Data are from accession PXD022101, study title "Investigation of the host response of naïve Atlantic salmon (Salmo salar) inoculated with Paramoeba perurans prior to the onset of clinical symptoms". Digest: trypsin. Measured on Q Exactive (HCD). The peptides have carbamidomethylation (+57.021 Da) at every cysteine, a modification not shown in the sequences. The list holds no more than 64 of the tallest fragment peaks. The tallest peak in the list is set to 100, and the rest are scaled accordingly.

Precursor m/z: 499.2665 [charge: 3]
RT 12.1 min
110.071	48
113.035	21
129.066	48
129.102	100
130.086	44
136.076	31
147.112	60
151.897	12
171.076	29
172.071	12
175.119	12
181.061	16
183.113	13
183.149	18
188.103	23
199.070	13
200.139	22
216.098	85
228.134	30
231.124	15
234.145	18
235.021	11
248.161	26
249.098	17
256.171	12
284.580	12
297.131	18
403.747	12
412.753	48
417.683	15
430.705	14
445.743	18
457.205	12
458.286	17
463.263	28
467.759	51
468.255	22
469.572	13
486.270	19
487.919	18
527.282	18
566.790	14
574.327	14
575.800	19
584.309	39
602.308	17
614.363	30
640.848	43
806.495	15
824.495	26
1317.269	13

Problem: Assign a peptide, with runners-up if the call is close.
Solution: {"TNLNNDPIKHTTK": 0.99}

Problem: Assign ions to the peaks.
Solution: 147.112 y1 | 248.161 y2 | 486.270 y4 | 614.363 y5 | 824.495 y7 | 412.753 y7^2+ | 527.282 y9^2+ | 584.309 y10^2+ | 640.848 y11^2+ | 216.098 b2 | 129.102 y1-18 | 130.086 y1-17 | 468.255 y4-18 | 806.495 y7-18 | 403.747 y7-18^2+ | 575.800 y10-17^2+ | 199.070 b2-17 | 188.103 a2 | 200.139 int(NL-28) | 228.134 int(NL) | 457.205 int(LNND) | 110.071 imm H

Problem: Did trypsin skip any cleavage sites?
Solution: 1 left uncut: after K9.

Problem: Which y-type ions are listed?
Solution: y1, y2, y4, y5, y7, y9, y10 and y11.

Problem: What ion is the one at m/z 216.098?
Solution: You are looking at b2 at m/z 216.098, which corresponds to the first 2 residues (TN), charge 1+.

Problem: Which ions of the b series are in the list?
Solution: b2.